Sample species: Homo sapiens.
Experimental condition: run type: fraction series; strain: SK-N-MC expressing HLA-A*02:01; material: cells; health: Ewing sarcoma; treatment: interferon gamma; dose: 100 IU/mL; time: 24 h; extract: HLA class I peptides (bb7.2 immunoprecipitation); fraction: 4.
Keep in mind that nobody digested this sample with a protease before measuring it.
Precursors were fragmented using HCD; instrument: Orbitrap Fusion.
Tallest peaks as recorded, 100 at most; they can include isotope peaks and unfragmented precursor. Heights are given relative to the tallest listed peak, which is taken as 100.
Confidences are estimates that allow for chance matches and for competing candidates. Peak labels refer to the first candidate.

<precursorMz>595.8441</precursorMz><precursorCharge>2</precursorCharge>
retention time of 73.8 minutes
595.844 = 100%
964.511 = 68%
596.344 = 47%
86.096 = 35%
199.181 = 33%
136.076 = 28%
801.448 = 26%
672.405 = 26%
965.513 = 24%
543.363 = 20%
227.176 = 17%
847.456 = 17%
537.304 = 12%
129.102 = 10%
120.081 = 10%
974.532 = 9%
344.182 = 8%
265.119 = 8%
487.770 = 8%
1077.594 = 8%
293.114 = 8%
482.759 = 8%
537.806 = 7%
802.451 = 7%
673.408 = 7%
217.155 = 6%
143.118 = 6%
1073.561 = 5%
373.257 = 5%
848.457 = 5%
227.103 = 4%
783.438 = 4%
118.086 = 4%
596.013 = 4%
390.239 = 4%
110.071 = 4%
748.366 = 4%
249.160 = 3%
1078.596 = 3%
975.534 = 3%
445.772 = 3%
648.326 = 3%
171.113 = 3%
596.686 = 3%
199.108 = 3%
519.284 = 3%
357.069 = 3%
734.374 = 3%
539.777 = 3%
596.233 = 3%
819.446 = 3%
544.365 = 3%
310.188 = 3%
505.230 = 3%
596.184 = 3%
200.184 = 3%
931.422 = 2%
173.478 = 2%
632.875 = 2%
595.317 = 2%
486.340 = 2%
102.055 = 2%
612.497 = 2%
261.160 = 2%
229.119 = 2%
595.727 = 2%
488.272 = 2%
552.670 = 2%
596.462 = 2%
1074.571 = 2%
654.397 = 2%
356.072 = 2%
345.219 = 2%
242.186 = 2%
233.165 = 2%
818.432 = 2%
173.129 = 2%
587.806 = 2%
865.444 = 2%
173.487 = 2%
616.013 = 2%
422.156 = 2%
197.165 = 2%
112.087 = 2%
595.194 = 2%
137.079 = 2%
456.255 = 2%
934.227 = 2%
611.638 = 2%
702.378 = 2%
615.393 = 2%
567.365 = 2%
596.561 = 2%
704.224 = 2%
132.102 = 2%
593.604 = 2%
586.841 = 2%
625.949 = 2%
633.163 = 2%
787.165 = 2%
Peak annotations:
86.10	imm L/I
102.06	imm E
112.09	imm R-17
118.09	y1
136.08	imm Y
137.08	imm Y+i
143.12	internal GL-28
171.11	internal GL
199.18	a2
200.18	a2+i
217.16	y2
227.18	b2
265.12	internal YE-28
293.11	internal YE
373.26	y3
390.24	b3
422.16	internal YEE
456.26	internal EGLR
482.76	y8(2+)
486.34	y4
487.77	b8(2+)
488.27	b8(2+)+i
519.28	b4
537.30	b9(2+)
537.81	b9(2+)+i
543.36	y5
544.37	y5+i
586.84	precursor-18(2+)
595.84	precursor(2+)
648.33	b5
654.40	y6-18
672.41	y6
673.41	y6+i
783.44	y7-18
801.45	y7
802.45	y7+i
818.43	b7
964.51	y8
965.51	y8+i
974.53	b8
975.53	b8+i
1077.59	y9
1078.60	y9+i
Putative peptide: LLYEEGLRVV (confidence 99%)
Modifications: none | Calculated mass: 1189.6707 Da | Error: +2.5 ppm | Share of listed intensity explained: 71% | Protein: Tyrosyl-DNA phosphodiesterase 1 (TDP1, Q9NUW8) | Position in protein: 269-278 | Species: Homo sapiens